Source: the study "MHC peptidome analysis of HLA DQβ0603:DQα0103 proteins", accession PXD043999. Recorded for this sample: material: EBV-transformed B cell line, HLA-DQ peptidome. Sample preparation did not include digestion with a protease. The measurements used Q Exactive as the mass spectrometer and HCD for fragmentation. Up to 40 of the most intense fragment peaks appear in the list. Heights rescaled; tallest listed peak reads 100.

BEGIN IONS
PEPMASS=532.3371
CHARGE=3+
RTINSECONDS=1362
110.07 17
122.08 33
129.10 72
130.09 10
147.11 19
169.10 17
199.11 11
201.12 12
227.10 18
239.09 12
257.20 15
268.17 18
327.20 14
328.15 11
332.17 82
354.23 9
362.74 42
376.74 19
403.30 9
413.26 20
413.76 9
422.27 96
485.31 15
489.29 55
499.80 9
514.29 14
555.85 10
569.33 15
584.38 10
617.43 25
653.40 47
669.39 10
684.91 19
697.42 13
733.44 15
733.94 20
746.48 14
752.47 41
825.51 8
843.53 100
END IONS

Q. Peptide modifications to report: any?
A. No reportable modification.

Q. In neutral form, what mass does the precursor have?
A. Mass (neutral) 1593.989 Da, computed as (m/z − 1.00728) × 3.

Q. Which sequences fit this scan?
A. {"KKEVPAVPETLKKK": "99%"}

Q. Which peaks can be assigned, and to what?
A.
129.10: b2++
130.09: y1-NH3
147.11: y1
169.10: int. PA
199.11: int. PE-CO
227.10: int. PE
257.20: b2
268.17: int. VPA
327.20: b6++
328.15: int. PET
376.74: b7++
403.30: y3
413.26: y7-H2O++
413.76: y7-NH3++
422.27: y7++
485.31: b4
555.85: y10++
569.33: int. PETLK
617.43: y5
653.40: b6
697.42: int. PETLKK
746.48: y6
752.47: b7
825.51: y7-H2O
843.53: y7

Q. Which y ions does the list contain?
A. y1, y3, y5, y6, y7 and y10.

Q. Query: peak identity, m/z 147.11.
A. m/z 147.11 is identified as y1, representing the last residue (K), charge 1+.